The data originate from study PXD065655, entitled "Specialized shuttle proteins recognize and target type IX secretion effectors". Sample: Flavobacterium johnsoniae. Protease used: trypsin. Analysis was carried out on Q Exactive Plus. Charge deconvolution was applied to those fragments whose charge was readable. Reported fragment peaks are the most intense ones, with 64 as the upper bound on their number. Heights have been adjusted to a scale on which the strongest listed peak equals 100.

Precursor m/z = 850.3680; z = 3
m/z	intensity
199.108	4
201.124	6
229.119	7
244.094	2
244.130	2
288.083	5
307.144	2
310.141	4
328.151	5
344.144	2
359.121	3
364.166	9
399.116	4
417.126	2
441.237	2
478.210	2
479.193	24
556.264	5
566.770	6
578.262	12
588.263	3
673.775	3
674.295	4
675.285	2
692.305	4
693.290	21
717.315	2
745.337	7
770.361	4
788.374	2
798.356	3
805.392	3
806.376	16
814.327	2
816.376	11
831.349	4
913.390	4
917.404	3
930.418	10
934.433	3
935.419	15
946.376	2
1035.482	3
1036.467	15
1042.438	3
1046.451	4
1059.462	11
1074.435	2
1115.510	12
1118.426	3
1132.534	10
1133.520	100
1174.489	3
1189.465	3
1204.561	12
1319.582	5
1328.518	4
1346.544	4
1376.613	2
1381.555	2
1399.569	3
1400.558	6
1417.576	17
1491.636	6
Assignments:
m/z 1133.520: y10
m/z 479.193: y4
m/z 693.290: y6
m/z 806.376: y7
m/z 1036.467: y9
m/z 935.419: y8
m/z 578.262: y5
m/z 1204.561: y11
m/z 1115.510: y10-H2O
m/z 1059.462: b10
m/z 816.376: b8
m/z 930.418: b9
m/z 364.166: y3
m/z 745.337: b7
m/z 229.119: b2
m/z 201.124: a2
m/z 556.264: internal PTEID
m/z 1319.582: y12
m/z 328.151: internal PTE
m/z 674.295: b6
m/z 199.108: internal PT
m/z 913.390: b9-NH3
m/z 1328.518: b13-NH3
m/z 310.141: internal PTE-H2O
m/z 917.404: y8-H2O
m/z 1042.438: b10-NH3
m/z 1399.569: b14-NH3
m/z 244.130: internal DK
m/z 307.144: y2
m/z 441.237: internal PTEI
m/z 244.094: internal NE
m/z 675.285: y6-H2O
m/z 1376.613: y13
m/z 788.374: a8
m/z 344.144: b3
Leading candidate: VEDKSDAANENGDAPTEIDVN[+0.9840]GC[+57.0215]K
Estimated probability: 0.90
Close rivals: VEDKSDAANEN[+0.9840]GDAPTEIDVNGC[+57.0215]K (prob. 0.05)
Precursor mass error: -1.9 ppm | Cleavages seen: 19 of 23 | Measured neutral mass: 2548.082 Da | Residues whose order the peaks leave open: V1-E2, K4-D6, C23-K24